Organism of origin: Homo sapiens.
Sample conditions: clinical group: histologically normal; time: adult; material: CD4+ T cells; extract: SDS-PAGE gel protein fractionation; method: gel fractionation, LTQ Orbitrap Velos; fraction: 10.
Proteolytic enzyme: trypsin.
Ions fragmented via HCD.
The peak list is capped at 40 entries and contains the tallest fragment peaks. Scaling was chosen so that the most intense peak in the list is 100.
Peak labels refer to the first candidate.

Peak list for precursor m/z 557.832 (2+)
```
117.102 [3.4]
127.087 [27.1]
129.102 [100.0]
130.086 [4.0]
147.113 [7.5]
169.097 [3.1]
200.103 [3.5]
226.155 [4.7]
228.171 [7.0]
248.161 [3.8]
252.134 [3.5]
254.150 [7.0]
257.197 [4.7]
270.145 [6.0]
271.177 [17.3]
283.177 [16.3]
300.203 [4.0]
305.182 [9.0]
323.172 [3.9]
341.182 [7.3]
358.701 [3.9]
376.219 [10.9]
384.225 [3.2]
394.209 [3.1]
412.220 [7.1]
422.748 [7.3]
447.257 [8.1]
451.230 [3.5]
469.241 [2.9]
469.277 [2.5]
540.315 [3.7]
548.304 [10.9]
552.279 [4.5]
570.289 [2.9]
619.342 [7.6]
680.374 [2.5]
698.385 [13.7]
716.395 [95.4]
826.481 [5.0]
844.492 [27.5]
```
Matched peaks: y(1) 147.11 | y(2) 248.16 | y(3) 305.18 | y(4) 376.22 | y(5) 447.26 | y(6) 548.30 | y(7) 619.34 | y(8) 716.40 | y(8)^2 358.70 | y(9) 844.49 | y(9)^2 422.75 | b(2) 271.18 | y(1)-18 129.10 | y(1)-17 130.09 | y(8)-18 698.39 | y(9)-18 826.48 | b(2)-17 254.15 | int. PA 169.10 | int. AAG 200.10 | int. KP 226.16 | int. PAT-18 252.13 | int. KK 257.20 | int. PAT 270.15 | int. PATA 341.18 | int. PATAA 412.22 | int. PATAAG 469.24
Candidate peptides: {"[Carbamyl]-VKKPATAAGTK": 0.99}
Mods: carbamylation on the N-terminus; Monoisotopic mass: 1113.6506 Da; Cleavages seen: 9 of 10; Protein match: Histone H1.3 (H1-3, P16402); Neutral mass: 1113.649 Da